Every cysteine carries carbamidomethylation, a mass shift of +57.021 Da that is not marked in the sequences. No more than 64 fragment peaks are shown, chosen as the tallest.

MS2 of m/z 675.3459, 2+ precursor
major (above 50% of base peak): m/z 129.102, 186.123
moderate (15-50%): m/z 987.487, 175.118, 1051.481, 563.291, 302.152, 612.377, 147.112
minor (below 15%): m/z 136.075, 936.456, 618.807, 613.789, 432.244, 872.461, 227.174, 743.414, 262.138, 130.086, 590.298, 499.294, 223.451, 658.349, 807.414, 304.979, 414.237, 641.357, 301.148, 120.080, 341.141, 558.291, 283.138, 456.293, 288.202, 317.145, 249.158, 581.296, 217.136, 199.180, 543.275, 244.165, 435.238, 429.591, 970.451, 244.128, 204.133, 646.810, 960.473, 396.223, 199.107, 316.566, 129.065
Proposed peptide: IGKDEMLQM[+15.9949]IR
ID confidence: very high, 98%
Modified residues: oxidation on M9
Precursor mass error: -5.2 ppm
Matched intensity: 38%
Protein: SWI/SNF-related matrix-associated actin-dependent regulator of chromatin subfamily A member 5 (Smarca5, Q91ZW3)
Precursor neutral mass: 1348.677 Da
Residues the ladder does not order: M6-L7
Ion assignments: y1 at 175.118, y2 at 288.202, int(GKD) at 301.148, b4-H2O at 396.223, b4 at 414.237, y3 at 435.238, y4-CH4SO at 499.294, b5 at 543.275, y9-CH4SO^2 at 558.291, y4 at 563.291, y9-H2O^2 at 581.296, y9^2 at 590.298, y5-CH4SO at 612.377, y10^2 at 618.807, y6 at 807.414, y7-CH4SO at 872.461, y7 at 936.456, y8-CH4SO at 987.487, y8 at 1051.481

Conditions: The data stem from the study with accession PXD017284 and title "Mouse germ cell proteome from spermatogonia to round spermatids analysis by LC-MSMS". Sample organism: Mus musculus. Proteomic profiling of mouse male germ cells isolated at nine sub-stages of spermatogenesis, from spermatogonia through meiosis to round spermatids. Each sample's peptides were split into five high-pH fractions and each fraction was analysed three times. Lysis in urea/thiourea/SDS buffer, DTT reduction, IAM alkylation, trypsin digestion; high-pH reversed-phase fractionation into five fractions; Ultimate 3000 nanoLC with Q Exactive HF data-dependent MS/MS. The sample: material: male germ cells; fraction: fraction 3. The digesting enzyme was trypsin. Note that the data were acquired on Q Exactive HF with HCD fragmentation.